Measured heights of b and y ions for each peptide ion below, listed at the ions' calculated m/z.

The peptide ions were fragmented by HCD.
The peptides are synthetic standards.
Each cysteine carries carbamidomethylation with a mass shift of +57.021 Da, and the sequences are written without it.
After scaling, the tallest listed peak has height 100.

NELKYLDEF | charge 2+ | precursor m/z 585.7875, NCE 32
166.0863/100 y1,244.0928/51 b2,295.1288/6 y2,357.1768/27 b3,381.2133/4 b6++,410.1558/4 y3,485.2718/4 b4,648.3351/14 b5,686.3032/4 y5,761.4192/10 b6
814.3981/23 y6,876.4462/18 b7,927.4822/28 y7,1005.4888/6 b8

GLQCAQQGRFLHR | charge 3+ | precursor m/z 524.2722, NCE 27
171.1128/13 b2,175.1190/5 y1,299.1714/6 b3,393.2301/7 y6++,457.2594/8 y7++,521.2887/16 y8++,556.8073/30 y9++,636.8226/100 y10++,700.8519/94 y11++

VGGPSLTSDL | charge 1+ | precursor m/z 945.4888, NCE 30
157.0972/11 b2,214.1186/16 b3,311.1714/21 b4,334.1609/13 y3,398.2034/44 b5,435.2086/36 y4,511.2875/100 b6,548.2926/36 y5,612.3351/39 b7,699.3672/18 b8
732.3774/66 y7,789.3989/74 y8,814.3941/54 b9

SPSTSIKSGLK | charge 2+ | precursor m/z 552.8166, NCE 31
147.1128/22 y1,185.0921/49 b2,260.1969/3 y2,272.1241/12 b3,317.2183/6 y3,366.7343/4 y7++,373.1718/6 b4,404.2504/20 y4,417.2582/7 y8++,460.2038/4 b5
460.7742/30 y9++,479.7638/2 b10++,509.3006/100 y10++,532.3453/24 y5,573.2878/3 b6,645.4294/20 y6,701.3828/2 b7,732.4614/55 y7,788.4149/2 b8,833.5091/53 y8
845.4363/3 b9,920.5411/98 y9,958.5204/12 b10,1017.5939/3 y10

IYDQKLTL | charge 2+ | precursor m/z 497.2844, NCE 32
132.1019/73 y1,233.1496/53 y2,392.1816/13 b3,474.3286/100 y4,520.2402/13 b4,602.3872/40 y5,761.4192/27 b6,862.4669/7 b7

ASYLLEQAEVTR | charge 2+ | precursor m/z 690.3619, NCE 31
159.0764/3 b2,175.1190/11 y1,276.1666/11 y2,322.1397/28 b3,375.2350/11 y3,435.2238/15 b4,473.2536/1 y8++,504.2776/14 y4,548.3079/4 b5,575.3148/25 y5
611.3273/1 y10++,703.3734/39 y6,805.4091/1 b7,832.4159/97 y7,945.5000/100 y8,1058.5841/33 y9,1221.6473/6 y10

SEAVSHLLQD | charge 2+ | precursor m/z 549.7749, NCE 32
134.0448/14 y1,217.0819/100 b2,262.1034/18 y2,288.1190/38 b3,306.1428/3 b6++,611.2784/16 b6,625.3304/8 y5,712.3624/18 y6,724.3624/40 b7,811.4308/10 y7
837.4465/29 b8,882.4680/33 y8

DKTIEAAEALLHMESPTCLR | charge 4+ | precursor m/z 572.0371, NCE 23
173.0921/7 b3++,175.1190/7 y1,244.1292/9 b2,294.1554/10 b5++,323.6707/61 y5++,329.6740/17 b6++,365.1925/25 b7++,367.1867/11 y6++,429.7138/28 b8++,448.2337/11 y3
458.2609/11 b4,465.2324/19 b9++,518.2607/6 b14+++,519.5901/8 y13+++,543.2692/21 y14+++,547.2714/11 b15+++,549.2814/15 y4,565.7577/15 y9++,566.9482/9 y15+++,578.3164/6 b11++
587.3035/44 b5,613.3049/12 b17+++,622.2997/56 y10++,646.3341/25 y5,646.8459/7 b12++,658.3406/78 b6,678.8417/61 y11++,712.3661/8 b13++,714.3604/100 y12++,729.3777/38 b7
733.3661/10 y6,776.8875/17 b14++,778.8816/91 y13++,814.4001/26 y14++,820.4034/22 b15++,849.9188/8 y15++,858.4203/13 b8,929.4575/9 b9,993.4492/5 y8

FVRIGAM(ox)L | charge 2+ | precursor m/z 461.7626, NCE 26
132.1019/25 y1,247.1441/10 b2,279.1373/18 y2,322.6976/13 b6++,350.1744/3 y3,396.2153/63 b7++,403.2452/18 b3,407.1959/3 y4,516.3293/9 b4,520.2800/7 y5
573.3508/10 b5,644.3879/100 b6,676.3810/55 y6,775.4495/12 y7,791.4233/64 b7

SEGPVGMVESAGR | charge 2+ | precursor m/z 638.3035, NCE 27
175.1190/1 y1,217.0819/15 b2,232.1404/5 y2,274.1034/7 b3,303.1775/4 y3,371.1561/3 b4,390.2096/12 y4,453.2291/2 y9++,470.2245/11 b5,501.7555/54 y10++
519.2521/26 y5,527.2460/4 b6,530.2662/100 y11++,594.7875/2 y12++,618.3206/36 y6,658.2865/5 b7,749.3610/24 y7,757.3549/3 b8,806.3825/99 y8,886.3975/1 b9
905.4509/15 y9,1002.5037/10 y10,1059.5251/24 y11

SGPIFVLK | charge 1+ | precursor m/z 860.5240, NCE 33
147.1128/15 y1,242.1135/33 b3,260.1969/29 y2,355.1976/58 b4,359.2653/31 y3,502.2660/100 b5,506.3337/55 y4,601.3344/59 b6,714.4185/18 b7,716.4705/15 y6
773.4920/4 y7

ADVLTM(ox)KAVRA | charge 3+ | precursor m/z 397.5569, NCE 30
187.0713/50 b2,246.1561/9 y2,272.6819/6 y5++,286.1397/11 b3,345.2245/19 y3,346.1996/31 y6++,396.7234/100 y7++,416.2616/60 y4,453.2655/85 y8++,502.7997/53 y9++
544.3566/66 y5,551.3079/8 b10++,560.3132/41 y10++,691.3920/26 y6,775.4019/3 b7,792.4396/41 y7,905.5237/11 y8

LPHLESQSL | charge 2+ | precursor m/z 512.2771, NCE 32
110.0706/13 imm(H),132.1019/90 y1,211.1441/9 b2,219.1339/100 y2,295.6685/5 b5++,339.1845/6 b6++,347.1925/2 y3,348.2030/37 b3,403.2138/5 b7++,446.7298/4 b8++
461.2871/21 b4,590.3297/41 b5,677.3617/26 b6,805.4203/33 b7,892.4523/25 b8,910.4629/5 y8